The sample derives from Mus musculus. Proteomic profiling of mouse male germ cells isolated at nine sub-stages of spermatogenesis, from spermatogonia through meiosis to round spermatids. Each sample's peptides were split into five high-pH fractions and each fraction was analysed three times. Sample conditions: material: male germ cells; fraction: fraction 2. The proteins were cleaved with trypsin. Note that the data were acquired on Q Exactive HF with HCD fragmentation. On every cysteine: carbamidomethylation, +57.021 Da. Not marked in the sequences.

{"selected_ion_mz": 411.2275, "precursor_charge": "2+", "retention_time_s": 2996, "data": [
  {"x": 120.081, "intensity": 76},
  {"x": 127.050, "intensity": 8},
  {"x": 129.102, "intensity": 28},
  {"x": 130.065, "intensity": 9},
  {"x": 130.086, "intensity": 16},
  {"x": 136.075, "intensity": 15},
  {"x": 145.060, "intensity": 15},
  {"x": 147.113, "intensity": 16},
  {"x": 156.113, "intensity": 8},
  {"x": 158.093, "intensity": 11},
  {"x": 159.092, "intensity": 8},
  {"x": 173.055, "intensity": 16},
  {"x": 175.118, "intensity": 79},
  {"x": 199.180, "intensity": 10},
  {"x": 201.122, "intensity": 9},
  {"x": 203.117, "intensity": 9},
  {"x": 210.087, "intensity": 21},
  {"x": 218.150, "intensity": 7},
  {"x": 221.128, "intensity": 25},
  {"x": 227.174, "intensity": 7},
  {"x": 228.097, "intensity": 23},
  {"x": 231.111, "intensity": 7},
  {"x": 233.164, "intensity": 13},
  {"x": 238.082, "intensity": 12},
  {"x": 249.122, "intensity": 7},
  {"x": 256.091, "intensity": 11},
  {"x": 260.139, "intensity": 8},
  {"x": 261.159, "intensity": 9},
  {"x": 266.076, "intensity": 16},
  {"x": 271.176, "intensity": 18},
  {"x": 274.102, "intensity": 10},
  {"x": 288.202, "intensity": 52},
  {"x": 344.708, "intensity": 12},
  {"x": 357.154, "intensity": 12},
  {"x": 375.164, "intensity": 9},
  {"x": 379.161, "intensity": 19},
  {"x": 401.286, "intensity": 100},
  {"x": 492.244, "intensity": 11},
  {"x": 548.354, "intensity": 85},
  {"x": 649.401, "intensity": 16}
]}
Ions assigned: [(175.118, "y1"), (288.202, "y2"), (401.286, "y3"), (548.354, "y4"), (649.401, "y5"), (173.055, "b2"), (274.102, "b3"), (158.093, "y1-NH3"), (271.176, "y2-NH3"), (344.708, "y6-H2O++"), (256.091, "b3-H2O"), (145.060, "a2"), (199.180, "int(LL-CO)"), (221.128, "int(TF-CO)"), (227.174, "int(LL)"), (231.111, "int(TF-H2O)"), (233.164, "int(FL-CO)"), (249.122, "int(TF)"), (261.159, "int(FL)"), (120.081, "imm F")]
Proposed peptide: DGTFLLR
Match confidence: moderate, 70%
Other candidates: DGTFLIR, very weak, 25%
Measured neutral mass: 820.440 Da